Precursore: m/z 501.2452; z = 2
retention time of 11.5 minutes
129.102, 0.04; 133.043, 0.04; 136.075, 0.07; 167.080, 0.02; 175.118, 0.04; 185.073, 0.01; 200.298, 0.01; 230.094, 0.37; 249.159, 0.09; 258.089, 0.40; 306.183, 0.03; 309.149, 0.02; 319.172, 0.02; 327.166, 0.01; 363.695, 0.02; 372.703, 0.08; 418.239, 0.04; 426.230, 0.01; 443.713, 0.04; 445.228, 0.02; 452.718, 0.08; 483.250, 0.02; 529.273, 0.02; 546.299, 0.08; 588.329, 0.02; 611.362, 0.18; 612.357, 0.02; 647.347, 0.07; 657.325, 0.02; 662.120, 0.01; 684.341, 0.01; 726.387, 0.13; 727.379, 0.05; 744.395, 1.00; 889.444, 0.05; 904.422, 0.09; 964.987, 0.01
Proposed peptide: PC(+57.02)PTQVSGR
ID confidence: 99%
Modified residues: carbamidomethylation on C2; Formula: C40H68N14O14S; Precursor error: -0.2 ppm; Intensity explained: 79%; Bonds covered: 7 of 8; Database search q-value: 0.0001; Order taken from the database: S7-G8
Annotated peaks: {"immonium C(cam)": 133.043, "y(1)": 175.118, "a(2)": 230.094, "b(2)": 258.089, "y(3)": 319.172, "internal-PTQ": 327.166, "y(7)-H2O++": 363.695, "y(7)++": 372.703, "y(4)": 418.239, "y(8)-H2O++": 443.713, "y(8)++": 452.718, "y(5)-NH3": 529.273, "y(5)": 546.299, "y(6)": 647.347, "y(7)-H2O": 726.387, "y(7)-NH3": 727.379, "y(7)": 744.395, "y(8)": 904.422}

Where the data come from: Species of origin: Caenorhabditis elegans. Proteins were proteolysed with trypsin. Measured on Orbitrap Exploris 480 (HCD).